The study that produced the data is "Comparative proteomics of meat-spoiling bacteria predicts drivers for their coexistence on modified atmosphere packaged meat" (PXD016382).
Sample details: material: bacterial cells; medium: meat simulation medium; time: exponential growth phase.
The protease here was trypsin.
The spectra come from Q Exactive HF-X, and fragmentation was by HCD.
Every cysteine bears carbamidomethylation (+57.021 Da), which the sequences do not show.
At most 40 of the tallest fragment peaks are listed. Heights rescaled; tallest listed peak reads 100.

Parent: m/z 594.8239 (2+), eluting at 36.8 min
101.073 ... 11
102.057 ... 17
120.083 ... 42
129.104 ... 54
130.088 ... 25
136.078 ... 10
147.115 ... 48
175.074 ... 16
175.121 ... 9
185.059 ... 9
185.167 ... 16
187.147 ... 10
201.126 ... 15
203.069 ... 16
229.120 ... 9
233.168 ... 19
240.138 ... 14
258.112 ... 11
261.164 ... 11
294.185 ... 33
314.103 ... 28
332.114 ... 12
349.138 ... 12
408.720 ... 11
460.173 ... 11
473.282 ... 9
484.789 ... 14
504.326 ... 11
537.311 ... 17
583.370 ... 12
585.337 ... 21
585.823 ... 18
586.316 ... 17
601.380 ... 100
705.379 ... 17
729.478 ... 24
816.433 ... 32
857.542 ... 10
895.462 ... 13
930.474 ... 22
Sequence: DSEQKPPLFK (prob. 99%)
Modified residues: none | Intensity explained: 73% | Protein: ABC transporter ATP-binding protein (oppD, A0A1D2K3E4) | Cleavage: one end was not made by the enzyme | Order not fixed by the main ion series: P7-L8
Peak identities: 101.07 (imm. Q), 102.06 (imm. E), 120.08 (imm. F), 129.10 (y(1)-H2O), 130.09 (y(1)-NH3), 147.12 (y(1)), 175.07 (a(2)), 185.06 (b(2)-H2O), 203.07 (b(2)), 233.17 (internal LF-CO), 258.11 (internal EQ), 261.16 (internal LF), 294.19 (y(2)), 314.10 (b(3)-H2O), 332.11 (b(3)), 460.17 (b(4)), 484.79 (y(8)-H2O^2+), 504.33 (y(4)), 537.31 (y(9)^2+), 585.82 (prec-H2O^2+), 586.32 (prec-NH3^2+), 601.38 (y(5)), 729.48 (y(6)), 857.54 (y(7)), 895.46 (b(8))